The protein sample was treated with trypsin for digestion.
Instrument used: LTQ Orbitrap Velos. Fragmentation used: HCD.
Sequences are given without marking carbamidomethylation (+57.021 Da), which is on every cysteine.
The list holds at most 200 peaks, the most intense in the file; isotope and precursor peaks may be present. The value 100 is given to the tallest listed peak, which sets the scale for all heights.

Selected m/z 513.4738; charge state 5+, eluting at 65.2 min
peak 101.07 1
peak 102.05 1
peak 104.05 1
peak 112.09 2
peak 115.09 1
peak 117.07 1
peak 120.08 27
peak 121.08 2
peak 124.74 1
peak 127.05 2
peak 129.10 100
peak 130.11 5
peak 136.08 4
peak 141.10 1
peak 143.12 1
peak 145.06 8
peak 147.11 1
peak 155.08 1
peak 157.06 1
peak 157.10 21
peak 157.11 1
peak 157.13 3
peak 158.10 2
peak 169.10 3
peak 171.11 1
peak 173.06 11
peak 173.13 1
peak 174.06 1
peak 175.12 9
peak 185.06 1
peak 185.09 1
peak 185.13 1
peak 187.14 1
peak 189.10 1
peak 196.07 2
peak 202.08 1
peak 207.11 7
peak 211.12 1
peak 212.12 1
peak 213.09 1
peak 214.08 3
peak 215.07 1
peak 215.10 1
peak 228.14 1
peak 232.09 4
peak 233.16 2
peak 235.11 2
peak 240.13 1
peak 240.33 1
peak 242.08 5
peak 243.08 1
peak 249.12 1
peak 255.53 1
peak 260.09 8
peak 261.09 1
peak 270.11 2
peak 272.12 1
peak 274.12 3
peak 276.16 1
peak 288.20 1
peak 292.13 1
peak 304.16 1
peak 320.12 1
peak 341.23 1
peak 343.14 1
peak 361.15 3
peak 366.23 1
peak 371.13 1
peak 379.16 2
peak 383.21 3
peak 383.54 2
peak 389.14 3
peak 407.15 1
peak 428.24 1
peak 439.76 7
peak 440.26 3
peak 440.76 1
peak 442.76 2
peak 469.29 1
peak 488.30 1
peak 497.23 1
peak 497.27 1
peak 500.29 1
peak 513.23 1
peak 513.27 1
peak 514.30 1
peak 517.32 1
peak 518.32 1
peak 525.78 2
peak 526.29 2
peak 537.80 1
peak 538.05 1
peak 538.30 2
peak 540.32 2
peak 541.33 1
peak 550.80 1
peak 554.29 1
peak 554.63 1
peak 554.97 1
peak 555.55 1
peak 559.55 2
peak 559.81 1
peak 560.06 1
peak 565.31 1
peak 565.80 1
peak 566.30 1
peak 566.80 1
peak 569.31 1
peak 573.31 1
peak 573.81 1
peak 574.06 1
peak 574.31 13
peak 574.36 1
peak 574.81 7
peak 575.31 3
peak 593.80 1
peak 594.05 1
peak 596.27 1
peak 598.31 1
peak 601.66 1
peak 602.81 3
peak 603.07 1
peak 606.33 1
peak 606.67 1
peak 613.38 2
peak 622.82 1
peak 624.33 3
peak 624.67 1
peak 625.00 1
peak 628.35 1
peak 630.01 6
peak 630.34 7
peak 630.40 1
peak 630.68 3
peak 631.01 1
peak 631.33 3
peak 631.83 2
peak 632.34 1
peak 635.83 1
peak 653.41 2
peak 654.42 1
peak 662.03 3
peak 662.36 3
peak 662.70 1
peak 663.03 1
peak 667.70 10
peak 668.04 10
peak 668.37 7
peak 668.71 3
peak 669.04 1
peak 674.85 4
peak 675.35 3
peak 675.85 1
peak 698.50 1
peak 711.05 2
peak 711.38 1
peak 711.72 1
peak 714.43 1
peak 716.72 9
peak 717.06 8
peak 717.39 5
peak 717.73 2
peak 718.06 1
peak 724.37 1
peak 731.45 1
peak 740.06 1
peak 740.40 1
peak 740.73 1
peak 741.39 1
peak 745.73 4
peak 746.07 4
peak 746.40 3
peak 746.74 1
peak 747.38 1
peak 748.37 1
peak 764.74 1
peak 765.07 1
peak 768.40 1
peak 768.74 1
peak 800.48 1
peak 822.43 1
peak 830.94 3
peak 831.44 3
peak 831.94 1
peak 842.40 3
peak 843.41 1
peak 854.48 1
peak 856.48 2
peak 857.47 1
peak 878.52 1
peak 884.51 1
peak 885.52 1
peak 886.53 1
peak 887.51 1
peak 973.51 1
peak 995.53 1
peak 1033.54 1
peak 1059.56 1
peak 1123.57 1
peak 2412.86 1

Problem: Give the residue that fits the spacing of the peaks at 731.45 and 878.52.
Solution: The difference is 147.07, which corresponds to phenylalanine (F), residue mass 147.07.

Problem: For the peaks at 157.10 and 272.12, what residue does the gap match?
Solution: Observed difference: 115.02. Matching residue: aspartate (D). Residue mass: 115.03.

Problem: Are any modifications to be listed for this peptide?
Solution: No, there is none to report.

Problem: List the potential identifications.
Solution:
1) GVDGSFLARPSKSNPGDFTLSVRR - 99%

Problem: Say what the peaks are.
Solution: y1 at 175.12 | y4 at 517.32 | y5 at 630.40 | y6 at 731.45 | y6^2 at 366.23 | y7 at 878.52 | y7^2 at 439.76 | y8^2 at 497.27 | y9^2 at 525.78 | y10^2 at 574.31 | y10^3 at 383.21 | y11^2 at 631.33 | y12^2 at 674.85 | y15^2 at 830.94 | y15^3 at 554.29 | y16^3 at 606.33 | y17^3 at 630.01 | y18^3 at 667.70 | y19^3 at 716.72 | y20^3 at 745.73 | y21^3 at 764.74 | b2 at 157.10 | b3 at 272.12 | y1-H2O at 157.11 | y4-NH3 at 500.29 | y5-NH3 at 613.38 | y6-NH3 at 714.43 | y9-NH3 at 1033.54 | y10-H2O^2 at 565.31 | y10-NH3^2 at 565.80 | y11-NH3^2 at 622.82 | y15-NH3^2 at 822.43 | a2 at 129.10 | int. GS-CO at 117.07 | int. GS-H2O at 127.05 | int. GS at 145.06 | int. PG at 155.08 | int. LA-CO at 157.13 | int. DG at 173.06 | int. PS at 185.09 | int. LA at 185.13 | int. SN at 202.08 | int. SF-CO at 207.11 | int. VD at 215.10 | int. AR at 228.14 | int. SF at 235.11 | int. DGS-H2O at 242.08 | int. FT at 249.12 | int. DGS at 260.09 | int. PGD at 270.11 | int. GSF-H2O at 274.12 | int. GSF at 292.13 | int. GDF at 320.12 | int. LAR at 341.23 | int. DGSF at 407.15 | int. RPSK at 469.29 | imm R-NH3 at 112.09 | imm F at 120.08 | imm F M+1 at 121.08 | a2 M+1 at 130.11 | b2 M+1 at 158.10 | int. DG M+1 at 174.06 | int. DGS-H2O M+1 at 243.08 | int. DGS M+1 at 261.09 | y10^3 M+1 at 383.54 | y7^2 M+1 at 440.26 | y7^2 M+2 at 440.76 | y9^2 M+1 at 526.29 | y15^3 M+1 at 554.63 | y15^3 M+2 at 554.97 | y10-NH3^2 M+1 at 566.30 | y10-NH3^2 M+2 at 566.80 | y10^2 M+1 at 574.81 | y10^2 M+2 at 575.31 | y16^3 M+1 at 606.67 | y17^3 M+1 at 630.34 | y17^3 M+2 at 630.68 | y17^3 M+3 at 631.01 | y11^2 M+1 at 631.83 | y18^3 M+1 at 668.04 | y18^3 M+2 at 668.37 | y18^3 M+3 at 668.71 | y12^2 M+1 at 675.35 | y12^2 M+2 at 675.85 | y19^3 M+1 at 717.06 | y19^3 M+2 at 717.39 | y19^3 M+3 at 717.73 | y20^3 M+1 at 746.07 | y20^3 M+2 at 746.40 | y20^3 M+3 at 746.74 | y21^3 M+1 at 765.07 | y15^2 M+1 at 831.44 | y15^2 M+2 at 831.94

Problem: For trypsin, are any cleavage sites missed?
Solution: n = 2; after K12 and R23.